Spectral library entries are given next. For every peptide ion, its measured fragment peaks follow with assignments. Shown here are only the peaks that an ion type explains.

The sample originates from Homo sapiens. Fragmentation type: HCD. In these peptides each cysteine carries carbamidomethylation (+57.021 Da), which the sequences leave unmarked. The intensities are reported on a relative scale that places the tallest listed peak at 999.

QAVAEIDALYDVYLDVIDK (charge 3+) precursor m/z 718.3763
136.077 = 999 [imm(Y)], 865.471 = 724 [y7], 1079.569 = 471 [y9],
798.403 = 416 [b8], 702.406 = 406 [y6], 589.323 = 368 [y5],
392.183 = 309 [internal LYD], 262.141 = 282 [y2], 1242.632 = 280 [y10],
727.365 = 267 [b7], 964.541 = 262 [y8], 375.226 = 256 [y3],
279.099 = 250 [internal YD], 474.295 = 211 [y4], 491.253 = 189 [internal LYDV],
911.489 = 177 [b9], 499.253 = 173 [b5], 482.227 = 169 [b5-NH3],
781.385 = 155 [b8-NH3], 780.393 = 154 [b8-H2O], 378.168 = 151 [internal YDV],
709.355 = 132 [b7-H2O], 187.109 = 126 [internal DV-CO], 201.088 = 116 [internal AE],
299.173 = 109 [b3], 282.146 = 108 [b3-NH3], 249.161 = 107 [internal LY-CO],
300.156 = 106 [internal VAE], 328.188 = 105 [internal LDV], 1189.580 = 102 [b11],
147.114 = 95 [y1], 277.157 = 94 [internal LY], 893.475 = 94 [b9-H2O],
353.183 = 92 [b4-NH3], 612.341 = 90 [b6], 215.104 = 87 [internal DV],
229.119 = 85 [internal ID]
Probability: 0.99

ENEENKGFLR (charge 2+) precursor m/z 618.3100
492.296 = 999 [y4], 175.120 = 856 [y1], 609.303 = 616 [prec-H2O²⁺],
734.433 = 460 [y6], 226.083 = 452 [b2-H2O], 863.478 = 420 [y7],
620.389 = 350 [y5], 288.205 = 173 [y2], 992.524 = 135 [y8],
120.081 = 115 [imm(F)], 158.093 = 113 [y1-NH3], 487.761 = 99 [y8-H2O²⁺],
553.781 = 99 [y9²⁺], 355.127 = 98 [b3-H2O], 496.771 = 96 [y8²⁺]
Probability: 0.99

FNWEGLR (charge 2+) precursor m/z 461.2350
120.081 = 999 [imm(F)], 660.349 = 914 [y5], 345.226 = 519 [y3],
474.269 = 383 [y4], 774.392 = 353 [y6], 757.365 = 250 [y6-NH3],
262.119 = 217 [b2], 245.093 = 181 [b2-NH3], 175.120 = 168 [y1],
159.092 = 155 [imm(W)], 456.259 = 68 [y4-H2O], 234.125 = 65 [a2],
322.164 = 61 [y5-NH3²⁺], 431.172 = 54 [b3-NH3], 643.322 = 52 [y5-NH3],
158.093 = 49 [y1-NH3], 452.722 = 45 [prec-NH3²⁺], 328.199 = 44 [y3-NH3],
288.204 = 24 [y2], 373.152 = 22 [internal WEG]
Probability: 0.99

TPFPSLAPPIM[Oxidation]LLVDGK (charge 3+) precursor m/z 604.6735
714.382 = 999 [b7], 204.134 = 337 [y2], 549.817 = 322 [y10²⁺],
696.374 = 300 [b7-H2O], 791.434 = 279 [y7], 319.161 = 231 [y3],
418.230 = 228 [y4], 727.433 = 213 [y7-CH4SO], 1001.579 = 173 [y9],
531.314 = 156 [y5], 643.349 = 128 [b6], 129.103 = 128 [y1-H2O],
937.574 = 120 [y9-CH4SO], 120.081 = 113 [imm(F)], 369.212 = 100 [internal PSLA],
298.176 = 49 [internal PSL], 625.336 = 47 [b6-H2O], 613.339 = 45 [internal PFPSLA]
Probability: 0.99

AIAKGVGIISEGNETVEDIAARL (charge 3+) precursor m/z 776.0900
787.423 = 999 [y7], 886.498 = 635 [y8], 987.547 = 619 [y9],
710.449 = 508 [b8], 658.385 = 484 [y6], 430.276 = 451 [y4],
823.533 = 345 [b9], 1287.646 = 253 [y12], 359.238 = 215 [y3],
157.132 = 212 [a2], 1096.625 = 194 [b12], 1098.580 = 151 [y10-H2O],
540.351 = 150 [b6], 1039.615 = 138 [b11], 217.079 = 127 [internal SE],
200.138 = 119 [internal AK], 201.122 = 119 [internal IS], 1486.713 = 110 [y14-NH3],
543.359 = 102 [y5], 526.333 = 93 [y5-NH3], 185.128 = 89 [b2]
Probability: 0.99

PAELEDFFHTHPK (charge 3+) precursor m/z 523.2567
120.081 = 999 [imm(F)], 244.166 = 860 [y2], 141.103 = 463 [a2],
110.072 = 439 [imm(H)], 129.103 = 433 [y1-H2O], 169.098 = 371 [b2],
147.113 = 308 [y1], 298.140 = 288 [b3], 201.087 = 267 [internal AE],
619.332 = 249 [y5], 215.140 = 227 [internal EL-CO], 226.156 = 202 [y2-H2O],
655.295 = 183 [b6], 102.056 = 178 [imm(E)], 482.273 = 174 [y4],
1028.494 = 162 [y8], 766.400 = 158 [y6], 130.087 = 143 [y1-NH3],
735.855 = 142 [y12²⁺], 381.225 = 135 [y3], 1157.538 = 134 [y9],
243.134 = 126 [internal EL], 173.093 = 123 [internal AE-CO], 411.225 = 113 [b4]
Probability: 0.99